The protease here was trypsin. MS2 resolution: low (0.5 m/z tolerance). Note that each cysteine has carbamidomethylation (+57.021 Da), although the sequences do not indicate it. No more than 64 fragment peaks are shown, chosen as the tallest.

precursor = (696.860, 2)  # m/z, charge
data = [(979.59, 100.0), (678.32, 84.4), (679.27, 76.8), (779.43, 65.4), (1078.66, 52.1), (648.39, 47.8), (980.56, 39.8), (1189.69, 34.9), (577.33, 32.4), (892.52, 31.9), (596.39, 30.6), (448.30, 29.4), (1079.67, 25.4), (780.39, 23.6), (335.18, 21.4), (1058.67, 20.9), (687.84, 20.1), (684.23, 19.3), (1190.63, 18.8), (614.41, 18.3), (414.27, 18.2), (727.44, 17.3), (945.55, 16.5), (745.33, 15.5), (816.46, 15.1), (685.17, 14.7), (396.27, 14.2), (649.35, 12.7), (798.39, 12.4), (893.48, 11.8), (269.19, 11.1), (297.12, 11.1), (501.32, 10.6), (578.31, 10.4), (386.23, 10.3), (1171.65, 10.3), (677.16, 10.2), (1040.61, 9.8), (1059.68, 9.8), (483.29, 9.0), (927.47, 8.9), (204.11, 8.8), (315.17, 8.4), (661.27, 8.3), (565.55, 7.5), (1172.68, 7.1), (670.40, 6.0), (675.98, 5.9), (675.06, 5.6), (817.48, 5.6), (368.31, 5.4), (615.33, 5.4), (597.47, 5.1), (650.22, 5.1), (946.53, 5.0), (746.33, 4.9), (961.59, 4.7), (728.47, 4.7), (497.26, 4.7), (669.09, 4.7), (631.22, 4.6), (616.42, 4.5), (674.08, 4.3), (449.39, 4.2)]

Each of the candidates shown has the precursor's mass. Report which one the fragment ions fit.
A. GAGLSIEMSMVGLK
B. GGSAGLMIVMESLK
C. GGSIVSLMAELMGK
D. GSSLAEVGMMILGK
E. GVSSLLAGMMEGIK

GGSIVSLMAELMGK, candidate C. Matched b and y ions stand at 1 for A, 2 for B, 19 for C, 2 for D and 3 for E.

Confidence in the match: confident
Fragment matches: 204.11: y(2), 297.12: b(4)-H2O, 315.17: b(4), 335.18: y(3), 386.23: a(5), 396.27: b(5)-H2O, 414.27: b(5), 448.30: y(4), 449.39: y(4) M+1, 483.29: b(6)-H2O, 501.32: b(6), 577.33: y(5), 578.31: y(5) M+1, 596.39: y(11)++ or b(7)-H2O, 614.41: b(7), 615.33: b(7) M+1, 648.39: y(6), 649.35: y(6) M+1, 687.84: precursor-H2O++, 727.44: b(8)-H2O, 728.47: b(8)-H2O M+1, 745.33: b(8), 746.33: b(8) M+1, 779.43: y(7), 780.39: y(7) M+1, 798.39: b(9)-H2O, 816.46: b(9), 817.48: b(9) M+1, 892.52: y(8), 893.48: y(8) M+1, 927.47: b(10)-H2O, 945.55: b(10), 946.53: b(10) M+1, 961.59: y(9)-H2O, 979.59: y(9), 980.56: y(9) M+1, 1040.61: b(11)-H2O, 1058.67: b(11), 1059.68: b(11) M+1, 1078.66: y(10), 1079.67: y(10) M+1, 1171.65: b(12)-H2O, 1172.68: b(12)-H2O M+1, 1189.69: b(12), 1190.63: b(12) M+1